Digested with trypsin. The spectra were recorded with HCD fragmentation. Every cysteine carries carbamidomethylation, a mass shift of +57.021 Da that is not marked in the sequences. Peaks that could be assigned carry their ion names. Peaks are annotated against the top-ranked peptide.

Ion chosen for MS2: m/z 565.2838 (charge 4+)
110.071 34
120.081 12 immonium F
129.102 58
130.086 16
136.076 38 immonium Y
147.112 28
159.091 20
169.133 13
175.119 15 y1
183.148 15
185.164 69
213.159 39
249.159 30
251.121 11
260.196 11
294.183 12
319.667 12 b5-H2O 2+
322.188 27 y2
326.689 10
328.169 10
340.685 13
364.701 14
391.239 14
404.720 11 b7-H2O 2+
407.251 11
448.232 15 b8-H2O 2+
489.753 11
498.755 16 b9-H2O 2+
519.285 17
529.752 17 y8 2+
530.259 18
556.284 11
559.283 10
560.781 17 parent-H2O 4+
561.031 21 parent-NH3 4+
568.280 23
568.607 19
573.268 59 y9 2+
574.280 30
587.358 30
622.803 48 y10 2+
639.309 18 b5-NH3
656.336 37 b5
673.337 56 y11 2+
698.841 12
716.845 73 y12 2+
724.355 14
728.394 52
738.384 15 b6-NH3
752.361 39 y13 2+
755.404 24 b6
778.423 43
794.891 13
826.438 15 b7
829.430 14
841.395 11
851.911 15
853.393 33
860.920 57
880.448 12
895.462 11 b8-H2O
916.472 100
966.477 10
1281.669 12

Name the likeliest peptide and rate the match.
QIREEVASTVSSSYRNEFR
Match confidence: 0.99